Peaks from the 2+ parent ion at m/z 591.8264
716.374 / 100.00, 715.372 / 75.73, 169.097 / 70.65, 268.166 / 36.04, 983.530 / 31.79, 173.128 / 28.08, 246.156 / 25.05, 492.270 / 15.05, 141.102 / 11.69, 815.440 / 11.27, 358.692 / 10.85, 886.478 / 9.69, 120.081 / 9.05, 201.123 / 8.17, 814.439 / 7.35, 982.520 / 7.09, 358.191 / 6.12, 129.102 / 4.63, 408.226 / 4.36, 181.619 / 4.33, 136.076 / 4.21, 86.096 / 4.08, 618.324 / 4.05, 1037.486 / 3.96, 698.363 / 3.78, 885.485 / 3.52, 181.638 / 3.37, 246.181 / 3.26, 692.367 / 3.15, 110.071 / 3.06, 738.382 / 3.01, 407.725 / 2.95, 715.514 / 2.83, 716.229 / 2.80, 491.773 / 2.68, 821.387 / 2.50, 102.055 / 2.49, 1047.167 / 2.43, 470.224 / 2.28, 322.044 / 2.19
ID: TVPAVPTVGDAR
ID confidence: almost certain, 99%
Other candidates: n/a
Molecular formula: C51H87N15O17
Theoretical neutral mass: 1181.6404 Da
Intensity explained: 39%
Bonds covered: 6 of 11
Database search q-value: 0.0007
Measured neutral mass: 1181.638 Da
Order taken from the database: T1-V2, T7-D10, A11-R12
Fragment ions: y2 at 246.156, y6 at 618.324, y7 at 715.372, y7++ at 358.191, y8 at 814.439, y8++ at 407.725, y9 at 885.485, y10 at 982.520, y10++ at 491.773, b2 at 201.123, a2 at 173.128, int. VPA at 268.166, int. PTVGD at 470.224

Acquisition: This sample is of Arabidopsis thaliana origin. Sample details: genotype: DCS2 overexpression (YFP tag); treatment: immunoprecipitation bait DCS2 (YFP tag). Digested with trypsin. Acquisition details: instrument Orbitrap Fusion, fragmentation HCD.